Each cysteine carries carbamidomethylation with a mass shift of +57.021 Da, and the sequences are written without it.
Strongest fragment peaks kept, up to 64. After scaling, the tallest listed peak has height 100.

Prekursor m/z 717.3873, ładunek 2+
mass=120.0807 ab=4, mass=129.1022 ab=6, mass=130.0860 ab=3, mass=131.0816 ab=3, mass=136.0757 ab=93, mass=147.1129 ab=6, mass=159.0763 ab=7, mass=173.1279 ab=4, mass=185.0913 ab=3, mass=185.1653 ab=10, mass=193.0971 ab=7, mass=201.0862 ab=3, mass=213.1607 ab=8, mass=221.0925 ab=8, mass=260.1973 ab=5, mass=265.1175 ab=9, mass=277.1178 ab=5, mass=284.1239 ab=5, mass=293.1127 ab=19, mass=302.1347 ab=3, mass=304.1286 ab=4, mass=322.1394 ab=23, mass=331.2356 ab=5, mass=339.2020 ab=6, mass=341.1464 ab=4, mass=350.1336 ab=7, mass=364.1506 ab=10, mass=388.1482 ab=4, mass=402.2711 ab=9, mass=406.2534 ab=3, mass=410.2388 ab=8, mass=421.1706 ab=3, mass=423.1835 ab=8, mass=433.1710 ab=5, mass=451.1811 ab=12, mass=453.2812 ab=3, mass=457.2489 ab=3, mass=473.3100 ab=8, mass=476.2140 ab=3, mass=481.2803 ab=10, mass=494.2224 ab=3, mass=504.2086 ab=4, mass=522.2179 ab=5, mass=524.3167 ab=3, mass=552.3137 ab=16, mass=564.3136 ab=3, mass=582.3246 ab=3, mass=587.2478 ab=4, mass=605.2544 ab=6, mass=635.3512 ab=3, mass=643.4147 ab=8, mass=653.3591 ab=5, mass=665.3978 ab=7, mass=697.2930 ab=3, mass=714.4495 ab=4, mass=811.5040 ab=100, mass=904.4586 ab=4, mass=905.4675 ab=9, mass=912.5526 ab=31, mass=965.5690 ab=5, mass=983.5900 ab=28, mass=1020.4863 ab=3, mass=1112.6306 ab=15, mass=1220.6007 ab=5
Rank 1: TGYEATPAGLAAALK
Certainty: 0.99
Modifications: none; Elemental formula: C64H104N16O21; Theoretical neutral mass: 1432.7562 Da; Cleavages seen: 12 of 14; Protein: Malate dehydrogenase (BJF96_g5591, A0A2J8CJ05); Residues: 72-86; Protein's organism: Verticillium dahliae; Neutral mass: 1432.760 Da; Specificity: one end was not made by the enzyme; Order not shown by the fragments: T1-G2, G9-L10
Marked peaks:
147.11 → y1 +K
260.20 → y2 +L
331.24 → y3 +A
402.27 → y4 +A
473.31 → y5 +A
643.41 → y7 +GL
714.45 → y8 +A
811.50 → y9 +P
406.25 → y9++
912.55 → y10 +T
983.59 → y11 +A
1112.63 → y12 +E
159.08 → b2 +TG
322.14 → b3 +Y
451.18 → b4 +E
522.22 → b5 +A
129.10 → y1-H2O
130.09 → y1-NH3
965.57 → y11-H2O
304.13 → b3-H2O
433.17 → b4-H2O
504.21 → b5-H2O
605.25 → b6-H2O
131.08 → a2
494.22 → a5
193.10 → int. GY-CO
201.09 → int. EA
221.09 → int. GY
265.12 → int. YE-CO
284.12 → int. EAT-H2O
293.11 → int. YE
302.13 → int. EAT
339.20 → int. PAGL
350.13 → int. GYE
364.15 → int. YEA
410.24 → int. PAGLA
421.17 → int. GYEA
481.28 → int. PAGLAA
136.08 → imm Y

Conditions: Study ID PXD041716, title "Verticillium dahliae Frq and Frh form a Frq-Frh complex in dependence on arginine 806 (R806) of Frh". The sample was taken from Verticillium dahliae JR2. Sample details: strain: JR2; material: mycelium; medium: simulated xylem medium; time: 2 days; extract: GFP pull-down eluate. The digest was prepared with trypsin. The peptides were measured on Q Exactive HF. Fragments with a clear isotope pattern were recalculated as singly charged ions.